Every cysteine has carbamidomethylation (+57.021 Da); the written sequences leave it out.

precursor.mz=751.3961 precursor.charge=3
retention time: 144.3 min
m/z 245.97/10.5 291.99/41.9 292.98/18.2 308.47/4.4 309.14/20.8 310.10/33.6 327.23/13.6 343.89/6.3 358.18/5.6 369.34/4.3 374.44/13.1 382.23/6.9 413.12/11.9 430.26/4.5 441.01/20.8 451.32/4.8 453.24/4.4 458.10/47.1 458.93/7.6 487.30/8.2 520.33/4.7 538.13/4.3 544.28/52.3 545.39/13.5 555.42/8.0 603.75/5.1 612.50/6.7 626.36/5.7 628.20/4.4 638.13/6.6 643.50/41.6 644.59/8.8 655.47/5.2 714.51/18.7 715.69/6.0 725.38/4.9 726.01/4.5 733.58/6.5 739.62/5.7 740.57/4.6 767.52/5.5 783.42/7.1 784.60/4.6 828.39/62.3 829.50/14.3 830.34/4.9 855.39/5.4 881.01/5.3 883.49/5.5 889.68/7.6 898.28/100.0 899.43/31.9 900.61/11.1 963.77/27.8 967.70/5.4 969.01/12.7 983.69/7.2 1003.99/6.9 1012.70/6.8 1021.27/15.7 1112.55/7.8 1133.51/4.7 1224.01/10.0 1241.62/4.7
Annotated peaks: y(2) = 245.97; b(3)-H2O = 309.14; b(3)-NH3 = 310.10; b(3) = 327.23; y(4) = 374.44; b(4)-NH3 = 441.01; b(4) = 458.10; b(4) 13C = 458.93; y(5) = 487.30; b(5)-NH3 = 538.13; y(6) = 544.28; y(6) 13C = 545.39; y(7) = 643.50; y(7) 13C = 644.59; y(8) = 714.51; y(8) 13C = 715.69; y(9) = 828.39; y(9) 13C = 829.50; b(17)++ = 883.49; y(18)++ = 898.28; y(19)++ = 963.77; b(20)++ = 1003.99; y(20)++ = 1021.27; b(10) = 1112.55
Match: NPDMPADELEKLANAVGIGAVK
Conf.: very high
Mods: none
Formula: C97H162N26O33S
Precursor error: +6.5 ppm
Intensity explained: 64%
Cleavages seen: 11 of 21
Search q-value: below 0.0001
Measured neutral mass: 2251.166 Da

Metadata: Taxon: Escherichia coli. Experimental condition: material: cells. The protease here was trypsin. MS instrument: LTQ Orbitrap Elite | fragmentation: CID. Fragments were measured at unit resolution, so match them within 0.5 m/z.